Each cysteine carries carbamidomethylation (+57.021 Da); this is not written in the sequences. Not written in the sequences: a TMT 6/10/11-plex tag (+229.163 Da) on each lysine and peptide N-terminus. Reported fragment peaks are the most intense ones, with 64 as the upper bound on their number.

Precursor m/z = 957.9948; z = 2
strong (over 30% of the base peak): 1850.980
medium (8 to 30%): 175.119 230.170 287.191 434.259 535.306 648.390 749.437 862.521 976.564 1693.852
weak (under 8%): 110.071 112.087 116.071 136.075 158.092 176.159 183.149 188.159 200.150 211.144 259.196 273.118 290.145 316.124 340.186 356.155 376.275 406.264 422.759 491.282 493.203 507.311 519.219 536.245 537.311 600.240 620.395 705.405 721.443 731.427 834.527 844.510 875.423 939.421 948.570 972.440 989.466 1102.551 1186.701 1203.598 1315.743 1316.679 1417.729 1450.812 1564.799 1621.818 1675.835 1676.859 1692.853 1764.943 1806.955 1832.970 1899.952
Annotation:
m/z 175.119: y1 +R
m/z 290.145: y2 +D
m/z 600.240: y4 +YM(ox)
m/z 939.421: y7 +PLE
m/z 287.191: b1 +G
m/z 434.259: b2 +F
m/z 535.306: b3 +T
m/z 648.390: b4 +L
m/z 749.437: b5 +T
m/z 862.521: b6 +I
m/z 976.564: b7 +N
m/z 1186.701: b9 +PL
m/z 1315.743: b10 +E
m/z 158.092: y1-NH3
m/z 273.118: y2-NH3
m/z 536.245: y4-CH4SO
m/z 875.423: y7-CH4SO
m/z 989.466: y8-CH4SO
m/z 1102.551: y9-CH4SO
m/z 1203.598: y10-CH4SO
m/z 1316.679: y11-CH4SO
m/z 1417.729: y12-CH4SO
m/z 1564.799: y13-CH4SO
m/z 731.427: b5-H2O
m/z 844.510: b6-H2O
m/z 1676.859: b13-CH4SO
m/z 259.196: a1
m/z 406.264: a2
m/z 507.311: a3
m/z 620.395: a4
m/z 721.443: a5
m/z 834.527: a6
m/z 948.570: a7
m/z 340.186: internal-PLE
m/z 112.087: R-NH3 immonium
m/z 136.075: Y immonium
m/z 230.170: whole tag
Best match: GFTLTINPLEYM(ox)DR (99%)
Modifications: oxidation on M12
Formula: C83[13C]4H136N19[15N]O26S
Precursor mass error: -0.5 ppm
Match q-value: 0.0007
Source protein: Ig-like domain-containing protein (NEMVEDRAFT_v1g246645, A7SPS4)
Residues: 313-326
Organism: Nematostella vectensis
Measured neutral mass: 1913.975 Da

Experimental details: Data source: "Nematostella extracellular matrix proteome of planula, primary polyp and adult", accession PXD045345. The sample derives from Nematostella vectensis. Experimental condition: material: decellularized mesoglea (extracellular matrix). Digested with trypsin. Analysis was carried out on Q Exactive.